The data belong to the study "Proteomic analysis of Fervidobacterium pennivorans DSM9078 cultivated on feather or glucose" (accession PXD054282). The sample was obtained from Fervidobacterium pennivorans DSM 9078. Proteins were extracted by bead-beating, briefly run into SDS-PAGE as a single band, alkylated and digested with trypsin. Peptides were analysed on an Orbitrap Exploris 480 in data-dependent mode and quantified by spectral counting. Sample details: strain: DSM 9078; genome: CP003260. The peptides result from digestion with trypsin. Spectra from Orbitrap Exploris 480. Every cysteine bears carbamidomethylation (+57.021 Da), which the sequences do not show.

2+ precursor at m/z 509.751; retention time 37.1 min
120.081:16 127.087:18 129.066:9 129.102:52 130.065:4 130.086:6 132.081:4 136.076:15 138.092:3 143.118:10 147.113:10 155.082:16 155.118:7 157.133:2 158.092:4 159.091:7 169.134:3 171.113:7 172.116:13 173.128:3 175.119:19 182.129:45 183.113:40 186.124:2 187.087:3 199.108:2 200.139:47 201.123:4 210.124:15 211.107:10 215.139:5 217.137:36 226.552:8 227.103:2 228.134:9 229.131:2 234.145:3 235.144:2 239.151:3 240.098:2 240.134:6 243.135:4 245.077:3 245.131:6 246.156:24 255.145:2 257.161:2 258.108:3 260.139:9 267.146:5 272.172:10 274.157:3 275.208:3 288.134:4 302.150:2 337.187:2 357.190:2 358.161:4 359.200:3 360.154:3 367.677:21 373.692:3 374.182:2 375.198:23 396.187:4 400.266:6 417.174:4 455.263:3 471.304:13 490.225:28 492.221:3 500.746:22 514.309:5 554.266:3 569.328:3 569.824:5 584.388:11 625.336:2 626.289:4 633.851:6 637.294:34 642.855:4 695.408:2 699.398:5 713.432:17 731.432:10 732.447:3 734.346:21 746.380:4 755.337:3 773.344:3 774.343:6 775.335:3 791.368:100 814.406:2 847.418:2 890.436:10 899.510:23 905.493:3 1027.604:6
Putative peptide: QVGPFDEAR, 99%
Theoretical neutral mass: 1017.4880 Da | Matched intensity: 48% | Bond coverage: 8 of 8 | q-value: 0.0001 | From protein: Pyruvate formate lyase activating protein-like uncharacterized Fe-S protein (Ferpe_1937, H9UEP3) | Protein positions: 191-199 | Order taken from the database: none
Matched peaks: y1 at 175.119, y2 at 246.156, y3 at 375.198, y4 at 490.225, y5 at 637.294, y6 at 734.346, y6(2+) at 367.677, y7 at 791.368, y7(2+) at 396.187, y8 at 890.436, b2 at 228.134, b7 at 773.344, y1-NH3 at 158.092, y2-NH3 at 229.131, y3-H2O at 357.190, y7-NH3 at 774.343, b2-H2O at 210.124, b2-NH3 at 211.107, b3-H2O at 267.146, b6-H2O at 626.289, b7-H2O at 755.337, a2 at 200.139, a3 at 257.161, prec-H2O(2+) at 500.746, int(GP-CO) at 127.087, int(GP) at 155.082, int(DE) at 245.077, int(GPF) at 302.150, int(PFD) at 360.154, int(GPFD) at 417.174, immonium F at 120.081